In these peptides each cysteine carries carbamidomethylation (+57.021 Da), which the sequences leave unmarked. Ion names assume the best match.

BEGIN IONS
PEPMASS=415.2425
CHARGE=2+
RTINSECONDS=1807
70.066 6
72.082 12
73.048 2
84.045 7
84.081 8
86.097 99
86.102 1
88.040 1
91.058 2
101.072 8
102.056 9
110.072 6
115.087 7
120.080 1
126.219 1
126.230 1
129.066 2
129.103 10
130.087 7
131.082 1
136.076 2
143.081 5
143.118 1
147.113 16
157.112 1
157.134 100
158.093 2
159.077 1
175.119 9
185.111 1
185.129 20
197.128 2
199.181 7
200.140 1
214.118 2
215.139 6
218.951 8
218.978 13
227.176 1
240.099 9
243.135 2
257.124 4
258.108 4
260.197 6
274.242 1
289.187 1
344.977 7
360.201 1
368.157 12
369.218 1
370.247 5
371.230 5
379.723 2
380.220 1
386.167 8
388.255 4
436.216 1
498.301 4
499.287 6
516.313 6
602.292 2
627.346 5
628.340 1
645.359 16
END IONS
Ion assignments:
  157.134 a2
  86.097 immonium L/I
  185.129 b2
  147.113 y1
  645.359 y5
  368.157 internal EQQ-H2O
  129.103 y1-H2O
  240.099 internal EQ-H2O
  102.056 immonium E
  101.072 immonium Q
  386.167 internal EQQ
  84.081 immonium K-NH3
  84.045 immonium E-H2O
  130.087 y1-NH3
  260.197 y2
  516.313 y4
  215.139 internal LE-CO
  499.287 y4-NH3
  627.346 y5-H2O
  371.230 y3-NH3
  370.247 y3-H2O
  498.301 y4-H2O
  257.124 internal QQ
  388.255 y3
  258.108 internal EQ
  243.135 internal LE
  379.723 y6^2
Likeliest peptide: ALEQQIK
Est. probability: 0.99
Mods: none; Chemical formula: C36H64N10O12; Explained intensity: 77%; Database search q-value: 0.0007; Neutral mass: 828.470 Da; Residues the ladder does not order: none

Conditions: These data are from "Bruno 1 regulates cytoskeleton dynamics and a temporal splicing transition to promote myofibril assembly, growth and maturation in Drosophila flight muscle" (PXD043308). Material from Drosophila melanogaster was analysed. The digesting enzyme was trypsin. The instrument was Q Exactive HF, and the fragmentation method was HCD.